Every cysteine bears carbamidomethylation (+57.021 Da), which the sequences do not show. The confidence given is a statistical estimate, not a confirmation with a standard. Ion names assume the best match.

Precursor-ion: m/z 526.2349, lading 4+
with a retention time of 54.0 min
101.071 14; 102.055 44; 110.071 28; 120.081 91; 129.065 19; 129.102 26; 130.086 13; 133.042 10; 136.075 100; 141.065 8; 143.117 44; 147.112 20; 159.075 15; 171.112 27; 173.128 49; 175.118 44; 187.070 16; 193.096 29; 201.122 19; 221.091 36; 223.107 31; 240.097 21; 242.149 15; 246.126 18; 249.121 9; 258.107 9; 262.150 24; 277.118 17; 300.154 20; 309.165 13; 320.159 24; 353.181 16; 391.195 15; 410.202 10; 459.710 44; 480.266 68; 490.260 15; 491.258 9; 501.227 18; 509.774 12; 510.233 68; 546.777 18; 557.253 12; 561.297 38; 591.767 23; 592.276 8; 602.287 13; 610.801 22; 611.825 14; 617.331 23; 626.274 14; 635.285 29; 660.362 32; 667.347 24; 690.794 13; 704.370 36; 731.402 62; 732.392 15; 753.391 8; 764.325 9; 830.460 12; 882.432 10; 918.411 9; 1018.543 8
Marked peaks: 136.075 = immonium Y; 120.081 = immonium F; 510.233 = y9(2+); 480.266 = y4; 102.055 = a1; 143.117 = int. LG-CO; 459.710 = y8(2+); 175.118 = y1; 635.285 = y11(2+); 110.071 = immonium H; 171.112 = int. LG; 591.767 = y10(2+); 240.097 = b2-H2O; 300.154 = int. LGE; 501.227 = y9-H2O(2+); 277.118 = int. EF; 353.181 = b3-H2O; 187.070 = int. GE; 159.075 = int. TG; 242.149 = int. QL; 626.274 = y11-H2O(2+); 101.071 = immonium Q; 309.165 = y5(2+); 690.794 = y12-H2O(2+); 557.253 = b5; 410.202 = b4-H2O; 258.107 = b2; 764.325 = y13-H2O(2+); 249.121 = int. EF-CO; 918.411 = y8; 141.065 = int. TG-H2O
Proposed sequence: EQLGEFESYTGEDHPAHR
Assignment confidence: 99%
Mods: none
Molecular formula: C90H128N26O33
Precursor mass error: -1.5 ppm
Matched intensity: 55%
Protein's organism: Marchantia polymorpha
Order not fixed by the main ion series: E1-Q2, L3-E5, F6-E7, G11-D13, P15-H17

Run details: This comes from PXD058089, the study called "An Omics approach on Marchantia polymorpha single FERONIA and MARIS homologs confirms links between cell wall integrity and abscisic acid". Taxonomy: Marchantia polymorpha. Recorded for this sample: run type: fraction series; material: thallus with rhizoids; pooled conditions: Tak-1, Tak-2, Mpfer-1, Mpmri-1; extract: strong cation exchange fractionation; fraction: SCX fraction 8. Cleavage enzyme: trypsin. Mass spectrometer: Q Exactive Plus. Fragmentation method: HCD.